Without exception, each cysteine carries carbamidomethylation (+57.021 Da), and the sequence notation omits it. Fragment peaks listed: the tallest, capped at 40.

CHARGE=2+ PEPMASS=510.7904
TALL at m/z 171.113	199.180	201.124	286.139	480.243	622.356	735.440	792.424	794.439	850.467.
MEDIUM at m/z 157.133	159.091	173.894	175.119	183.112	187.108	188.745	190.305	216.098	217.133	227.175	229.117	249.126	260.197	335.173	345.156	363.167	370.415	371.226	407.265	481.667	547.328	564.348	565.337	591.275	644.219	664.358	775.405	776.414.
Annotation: 260.197: y2, 407.265: y3, 565.337: y5, 622.356: y6, 735.440: y7, 850.467: y8, 171.113: b2, 286.139: b3, 547.328: y5-H2O, 201.124: internal ID-CO, 216.098: internal GGT, 229.117: internal ID, 363.167: internal GGTF
Match: GIDIGGTFIK [0.99]
Monoisotopic mass: 1019.5651 Da
Share of listed intensity explained: 52%
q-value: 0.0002
Source protein: Transcriptional regulator (NagC/XylR family) (xylR, O67468)
Protein positions: 4-13
Observed mass: 1019.566 Da
Order taken from the database: G1-I2, G6-T7, I9-K10

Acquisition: The biological material was derived from Aquifex aeolicus. Recorded for this sample: strain: VF5; material: cells; medium: SME mineral medium with H2/CO2 and thiosulfate; time: late exponential phase; extract: soluble fraction. Proteins were digested with trypsin. Recorded with HCD fragmentation (instrument: Q Exactive).